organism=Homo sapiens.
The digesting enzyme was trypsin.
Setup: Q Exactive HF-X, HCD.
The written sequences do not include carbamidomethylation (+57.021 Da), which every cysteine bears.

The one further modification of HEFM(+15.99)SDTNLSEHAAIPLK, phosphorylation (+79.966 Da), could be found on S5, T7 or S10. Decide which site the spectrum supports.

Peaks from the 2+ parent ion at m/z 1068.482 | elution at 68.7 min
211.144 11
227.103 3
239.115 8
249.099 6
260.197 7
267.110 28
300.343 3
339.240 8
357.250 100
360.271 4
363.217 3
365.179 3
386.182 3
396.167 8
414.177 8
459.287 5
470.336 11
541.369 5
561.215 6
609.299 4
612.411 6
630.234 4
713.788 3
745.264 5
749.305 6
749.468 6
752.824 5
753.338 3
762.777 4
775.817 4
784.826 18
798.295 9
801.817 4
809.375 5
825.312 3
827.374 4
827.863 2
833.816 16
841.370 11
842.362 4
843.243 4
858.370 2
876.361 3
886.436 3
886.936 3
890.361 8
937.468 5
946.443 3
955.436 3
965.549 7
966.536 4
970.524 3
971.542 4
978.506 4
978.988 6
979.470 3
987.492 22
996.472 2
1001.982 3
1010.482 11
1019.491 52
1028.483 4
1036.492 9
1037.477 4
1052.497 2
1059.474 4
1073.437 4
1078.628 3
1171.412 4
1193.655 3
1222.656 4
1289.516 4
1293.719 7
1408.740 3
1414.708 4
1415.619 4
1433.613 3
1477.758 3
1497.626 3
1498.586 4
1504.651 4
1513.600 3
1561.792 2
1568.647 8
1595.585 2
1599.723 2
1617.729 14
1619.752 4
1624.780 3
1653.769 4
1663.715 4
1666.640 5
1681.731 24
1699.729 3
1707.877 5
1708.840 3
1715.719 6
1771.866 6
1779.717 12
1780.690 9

Result: site S5, HEFM(+15.99)S(+79.97)DTNLSEHAAIPLK. b6 at 843.243, y12 at 1293.719 and y13 at 1408.740: consistent with S5, not with T7. S5, not S10, is consistent with y9 at 965.549, b9 at 1171.412 and y12 at 1293.719.

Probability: 0.99
Annotation: IP internal at 211.144; a2 at 239.115; b2-H2O at 249.099; y2 at 260.197; b2 at 267.110; y3-H2O at 339.240; y3 at 357.250; a3 at 386.182; b3-H2O at 396.167; b3 at 414.177; y4 at 470.336; y5 at 541.369; b4 at 561.215; y6 at 612.411; b5-H3PO4 at 630.234; b12-H3PO4^2+ at 713.788; b6-H3PO4 at 745.264; b13-H3PO4^2+ at 749.305; y7 at 749.468; b12^2+ at 762.777; b14-H3PO4^2+ at 784.826; b13^2+ at 798.295; b14-NH3^2+ at 825.312; b14^2+ at 833.816; b15-H3PO4^2+ at 841.370; b6 at 843.243; y16-H3PO4^2+ at 886.436; y16-H3PO4^2+ iso1 at 886.936; b15^2+ at 890.361; b17-H3PO4^2+ at 946.443; y9 at 965.549; precursor-H3PO4^2+ at 1019.491; precursor-H2O^2+ at 1059.474; b9-H3PO4 at 1073.437; y10 at 1078.628; b9 at 1171.412; b11-H3PO4 at 1289.516; y12 at 1293.719; y13 at 1408.740; y14-H3PO4 at 1477.758; b13-H3PO4 at 1497.626; b14-H3PO4 at 1568.647; b13 at 1595.585; y15-H3PO4 at 1624.780; b14 at 1666.640; b15-H3PO4 at 1681.731; b15-CH4SO at 1715.719; y16-H3PO4 at 1771.866; b15 at 1779.717